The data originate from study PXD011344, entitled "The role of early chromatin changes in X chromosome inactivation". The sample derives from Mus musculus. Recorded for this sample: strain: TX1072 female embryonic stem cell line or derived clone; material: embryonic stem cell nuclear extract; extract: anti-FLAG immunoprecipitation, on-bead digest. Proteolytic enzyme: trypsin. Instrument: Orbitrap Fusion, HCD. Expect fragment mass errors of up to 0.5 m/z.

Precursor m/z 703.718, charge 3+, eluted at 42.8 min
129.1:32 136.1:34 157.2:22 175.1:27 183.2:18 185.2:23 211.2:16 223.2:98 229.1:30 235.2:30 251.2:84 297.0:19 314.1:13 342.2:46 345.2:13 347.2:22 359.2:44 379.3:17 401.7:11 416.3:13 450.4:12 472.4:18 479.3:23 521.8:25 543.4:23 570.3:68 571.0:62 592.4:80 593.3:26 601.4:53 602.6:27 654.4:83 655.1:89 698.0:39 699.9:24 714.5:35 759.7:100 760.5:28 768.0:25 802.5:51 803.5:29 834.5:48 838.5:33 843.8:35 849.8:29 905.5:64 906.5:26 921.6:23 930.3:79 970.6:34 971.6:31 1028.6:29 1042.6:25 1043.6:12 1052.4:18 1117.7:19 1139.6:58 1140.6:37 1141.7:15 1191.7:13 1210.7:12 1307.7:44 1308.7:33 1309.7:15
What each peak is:
m/z 175.1: y(1)
m/z 359.2: y(3)
m/z 472.4: y(4)
m/z 543.4: y(5)
m/z 834.5: y(7)
m/z 905.5: y(8)
m/z 1042.6: y(9)
m/z 521.8: y(9)²⁺
m/z 1139.6: y(10)
m/z 570.3: y(10)²⁺
m/z 1210.7: y(11)
m/z 1307.7: y(12)
m/z 654.4: y(12)²⁺
m/z 759.7: y(14)²⁺
m/z 930.3: y(17)²⁺
m/z 251.2: b(2)
m/z 183.2: b(3)²⁺
m/z 479.3: b(4)
m/z 592.4: b(5)
m/z 297.0: b(5)²⁺
m/z 345.2: b(6)²⁺
m/z 802.5: b(7)
m/z 401.7: b(7)²⁺
m/z 450.4: b(8)²⁺
m/z 970.6: b(9)
m/z 157.2: y(1)-H2O
m/z 347.2: b(3)-H2O
m/z 223.2: a(2)
m/z 698.0: prec-H2O³⁺
m/z 136.1: imm. Y
m/z 593.3: b(5) isotope
m/z 803.5: b(7) isotope
m/z 906.5: y(8) isotope
m/z 1043.6: y(9) isotope
m/z 1140.6: y(10) isotope
m/z 1308.7: y(12) isotope
Best match: HINNLPLPAPHAQYAIPSR
Certainty: 0.99
Alternatives: none
Modified residues: none | Molecular formula: C96H149N29O25 | Share of listed intensity explained: 64% | Bond coverage: 15 of 18 | Protein match: Probable helicase with zinc finger domain (Helz, Q6DFV5) | Organism: Mus musculus | Order not fixed by the main ion series: H1-I2, Q13-Y14, P17-S18